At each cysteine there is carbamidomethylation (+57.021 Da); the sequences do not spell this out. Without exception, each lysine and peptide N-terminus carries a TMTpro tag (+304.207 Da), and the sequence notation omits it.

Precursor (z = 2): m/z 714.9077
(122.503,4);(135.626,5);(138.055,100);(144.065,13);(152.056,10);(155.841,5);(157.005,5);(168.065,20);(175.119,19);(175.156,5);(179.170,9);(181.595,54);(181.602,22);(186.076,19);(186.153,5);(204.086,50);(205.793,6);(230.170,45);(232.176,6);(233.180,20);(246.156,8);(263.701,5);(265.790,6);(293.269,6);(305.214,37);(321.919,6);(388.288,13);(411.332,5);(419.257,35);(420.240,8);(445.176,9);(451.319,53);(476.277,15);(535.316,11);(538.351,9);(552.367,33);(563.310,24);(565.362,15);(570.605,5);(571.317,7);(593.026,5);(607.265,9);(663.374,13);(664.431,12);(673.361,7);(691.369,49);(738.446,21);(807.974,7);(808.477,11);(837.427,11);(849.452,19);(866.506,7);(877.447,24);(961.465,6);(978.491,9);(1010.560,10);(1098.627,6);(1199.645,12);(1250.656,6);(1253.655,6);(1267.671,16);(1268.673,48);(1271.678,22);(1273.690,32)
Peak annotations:
y1 +K: 451.319
y2 +T: 552.367
y3 +W: 738.446
y4 +Q: 866.506
y6 +GS: 1010.560
b1 +N: 419.257
b2 +G: 476.277
b3 +S: 563.310
b4 +Q: 691.369
b5 +W: 877.447
b6 +T: 978.491
b4-H2O: 673.361
b6-NH3: 961.465
a3: 535.316
a4: 663.374
a5: 849.452
cleaved tag: 305.214
Plausible peptides:
- NGSQWTK | 0.99
Modified residues: only the fixed ones | Precursor mass error: -0.7 ppm | Bond coverage: 6 of 6 | Measured neutral mass: 1427.801 Da

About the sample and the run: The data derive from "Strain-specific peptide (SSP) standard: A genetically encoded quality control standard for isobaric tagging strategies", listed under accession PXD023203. Organism: Mus musculus. Sample details: material: liver; mixed channels: liver from 8 mouse strains (129S1/SvImJ, A/J, C57BL/6J, CAST/EiJ, NOD/ShiLtJ, NZO/HlLtJ, PWK/PhJ, WSB/EiJ). Digest: trypsin. Recorded with HCD fragmentation (instrument: Orbitrap Eclipse).